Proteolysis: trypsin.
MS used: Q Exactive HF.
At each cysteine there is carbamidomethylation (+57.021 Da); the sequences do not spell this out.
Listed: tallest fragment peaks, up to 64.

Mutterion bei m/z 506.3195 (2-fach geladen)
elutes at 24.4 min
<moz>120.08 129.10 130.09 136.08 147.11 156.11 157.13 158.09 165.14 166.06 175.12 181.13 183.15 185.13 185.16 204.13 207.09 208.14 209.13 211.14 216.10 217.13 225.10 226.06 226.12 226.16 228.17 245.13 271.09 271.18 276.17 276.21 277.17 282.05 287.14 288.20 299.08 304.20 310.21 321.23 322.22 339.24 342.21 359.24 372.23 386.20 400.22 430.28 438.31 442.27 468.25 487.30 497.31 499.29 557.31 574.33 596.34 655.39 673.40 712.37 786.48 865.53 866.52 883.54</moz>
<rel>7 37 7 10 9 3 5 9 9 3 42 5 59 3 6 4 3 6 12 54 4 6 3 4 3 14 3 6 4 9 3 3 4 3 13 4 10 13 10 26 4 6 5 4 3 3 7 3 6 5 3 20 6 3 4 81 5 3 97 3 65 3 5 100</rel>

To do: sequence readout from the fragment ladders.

Precursor: m/z 506.3195; charge: 2+; neutral mass: 1010.624 Da.

From the C-terminus, the y series, with water plus one proton (19.018) as its origin:
y1 175.12: +156.10 = R
y2 288.20: +113.08 = L/I
y3 359.24: +71.04 = A
y4 430.28: +71.04 = A
y5 487.30: +57.02 = G
y6 574.33: +87.03 = S
y7 673.40: +99.07 = V
y8 786.48: +113.08 = L/I
y9 883.54: +97.06 = P
MH+ minus the last y ion: 128.09 = K

The b series is read from the N-terminus and starts from a proton (1.007):
b2 226.16: +225.15 = a mass that would fit K + P
b3 339.24: +113.08 = L/I
b4 438.31: +99.07 = V

Answer: the peptide is KPLVSGAAIR, with calculated mass 1010.624 Da. The masses do not tell L from I, so that choice is not read from the ladders.

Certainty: 99%
Peaks accounted for:
175.12	y1
288.20	y2
359.24	y3
430.28	y4
487.30	y5
574.33	y6
673.40	y7
786.48	y8
883.54	y9
442.27	y9^2+
226.16	b2
339.24	b3
438.31	b4
158.09	y1-NH3
271.18	y2-NH3
342.21	y3-NH3
557.31	y6-NH3
655.39	y7-H2O
865.53	y9-H2O
866.52	y9-NH3
208.14	b2-H2O
209.13	b2-NH3
321.23	b3-H2O
497.31	parent-H2O^2+
157.13	internal-AI-CO
183.15	internal-PL-CO
185.13	internal-AI
211.14	internal-PL
216.10	internal-SGA
287.14	internal-SGAA
310.21	internal-PLV